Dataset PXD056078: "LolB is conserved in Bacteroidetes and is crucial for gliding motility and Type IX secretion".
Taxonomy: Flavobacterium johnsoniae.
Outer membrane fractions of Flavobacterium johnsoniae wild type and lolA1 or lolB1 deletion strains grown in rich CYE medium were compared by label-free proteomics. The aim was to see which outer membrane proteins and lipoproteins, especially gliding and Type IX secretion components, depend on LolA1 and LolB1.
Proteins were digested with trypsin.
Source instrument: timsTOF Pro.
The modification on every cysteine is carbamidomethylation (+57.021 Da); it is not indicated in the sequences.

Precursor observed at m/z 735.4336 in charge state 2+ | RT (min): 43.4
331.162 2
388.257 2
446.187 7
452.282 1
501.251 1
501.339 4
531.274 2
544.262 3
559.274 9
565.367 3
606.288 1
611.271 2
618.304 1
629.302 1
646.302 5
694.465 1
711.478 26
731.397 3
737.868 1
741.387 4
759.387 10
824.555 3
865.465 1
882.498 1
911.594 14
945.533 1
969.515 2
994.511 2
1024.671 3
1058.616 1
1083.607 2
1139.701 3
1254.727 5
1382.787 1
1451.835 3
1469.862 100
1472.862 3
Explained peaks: {"388.257": "y(3)", "501.339": "y(4)", "711.478": "y(6)", "824.555": "y(7)", "911.594": "y(8)", "1024.671": "y(9)", "1139.701": "y(10)", "1254.727": "y(11)", "331.162": "b(3)", "446.187": "b(4)", "559.274": "b(5)", "646.302": "b(6)", "759.387": "b(7)", "969.515": "b(9)", "741.387": "b(7)-18", "531.274": "a(5)", "618.304": "a(6)", "731.397": "a(7)", "1469.862": "precursor", "565.367": "PIIQL internal"}
Candidate: SKDDISIPIIQLK, probability 0.99
Formula: C66H116N16O21
Calculated monoisotopic mass: 1468.8501 Da
Share of listed intensity explained: 88%
Bond coverage: 8 of 12
Protein: Lipoprotein (SAMN05444388_102252, A0A1M5IVJ0)
Species: Flavobacterium johnsoniae
Residues whose order the peaks leave open: S1-K2, P8-I9, Q11-K13